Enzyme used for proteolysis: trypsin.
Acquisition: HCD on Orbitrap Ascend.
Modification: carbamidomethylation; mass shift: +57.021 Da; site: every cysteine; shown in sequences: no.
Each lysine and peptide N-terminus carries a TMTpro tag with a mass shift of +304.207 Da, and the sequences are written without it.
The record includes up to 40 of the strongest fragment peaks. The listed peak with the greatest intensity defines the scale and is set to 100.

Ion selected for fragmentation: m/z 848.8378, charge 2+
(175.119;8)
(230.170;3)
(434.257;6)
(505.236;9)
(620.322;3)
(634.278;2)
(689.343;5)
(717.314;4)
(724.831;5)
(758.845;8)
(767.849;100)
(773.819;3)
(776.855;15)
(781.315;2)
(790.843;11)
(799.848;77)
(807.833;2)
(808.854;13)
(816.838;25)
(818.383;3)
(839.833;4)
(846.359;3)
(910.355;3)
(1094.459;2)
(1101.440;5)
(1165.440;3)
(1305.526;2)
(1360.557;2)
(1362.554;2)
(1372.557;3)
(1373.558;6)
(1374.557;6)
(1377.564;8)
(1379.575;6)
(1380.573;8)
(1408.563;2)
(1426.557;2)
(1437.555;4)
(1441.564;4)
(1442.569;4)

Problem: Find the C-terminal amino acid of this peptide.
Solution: R, arginine.

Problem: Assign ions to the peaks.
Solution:
m/z 175.119: y1 +R
m/z 505.236: y5
m/z 634.278: y6 +E
m/z 781.315: y7 +M(ox)
m/z 910.355: y8 +E
m/z 434.257: b1 +E
m/z 620.322: b3 +GE
m/z 717.314: y7-CH4SO
m/z 846.359: y8-CH4SO
m/z 1165.440: y11-H3PO4
m/z 689.343: b4-H3PO4
m/z 818.383: b5-H3PO4
m/z 1094.459: b7-H3PO4
m/z 799.848: precursor-H3PO4^2+
m/z 816.838: precursor-CH4SO^2+
m/z 839.833: precursor-H2O^2+

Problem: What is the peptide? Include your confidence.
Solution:
* EGES(ph)EM(ox)EGGSER, 99%